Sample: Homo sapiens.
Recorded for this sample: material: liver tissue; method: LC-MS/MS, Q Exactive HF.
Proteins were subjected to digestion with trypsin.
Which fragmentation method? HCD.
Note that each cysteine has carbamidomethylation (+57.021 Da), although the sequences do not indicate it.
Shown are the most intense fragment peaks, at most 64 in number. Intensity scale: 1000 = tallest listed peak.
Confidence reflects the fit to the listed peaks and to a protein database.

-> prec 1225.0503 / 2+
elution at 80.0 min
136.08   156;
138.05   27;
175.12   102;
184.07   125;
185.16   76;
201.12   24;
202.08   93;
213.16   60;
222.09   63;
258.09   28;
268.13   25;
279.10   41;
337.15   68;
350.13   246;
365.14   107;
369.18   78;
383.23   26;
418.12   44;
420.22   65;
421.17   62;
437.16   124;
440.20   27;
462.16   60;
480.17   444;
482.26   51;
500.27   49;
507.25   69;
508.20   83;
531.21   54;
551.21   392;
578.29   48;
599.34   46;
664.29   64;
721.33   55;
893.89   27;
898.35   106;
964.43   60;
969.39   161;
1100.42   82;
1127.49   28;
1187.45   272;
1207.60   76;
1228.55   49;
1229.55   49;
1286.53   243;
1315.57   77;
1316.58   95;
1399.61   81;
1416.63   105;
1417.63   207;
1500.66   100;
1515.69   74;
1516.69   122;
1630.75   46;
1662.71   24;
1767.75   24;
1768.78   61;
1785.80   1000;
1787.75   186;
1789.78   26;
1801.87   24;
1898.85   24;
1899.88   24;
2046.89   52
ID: (+43.01)-SAYDALPSTTIVSMACCASGSTR
Estimated confidence: high
PTMs: carbamylation on the N-terminus; Elemental formula: C98H161N29O38S3; Theoretical neutral mass: 2448.0719 Da; Mass error: +5.8 ppm; Source protein: Glycogen debranching enzyme (AGL, P35573); Protein's organism: Homo sapiens
Ions assigned: y1 at 175.12, y4 at 420.22, y5 at 507.25, y6 at 578.29, y8 at 898.35, y9 at 969.39, y10 at 1100.42, y11 at 1187.45, y12 at 1286.53, y13 at 1399.61, y14 at 1500.66, y17 at 1785.80, b2 at 202.08, b3 at 365.14, b4 at 480.17, b5 at 551.21, b6 at 664.29, b2-18 at 184.07, b4-18 at 462.16, a3 at 337.15, int. IV-28 at 185.16, int. IV at 213.16, int. YD at 279.10, int. AYD at 350.13, int. AYDA at 421.17, int. PSTTIV at 599.34, imm(Y) at 136.08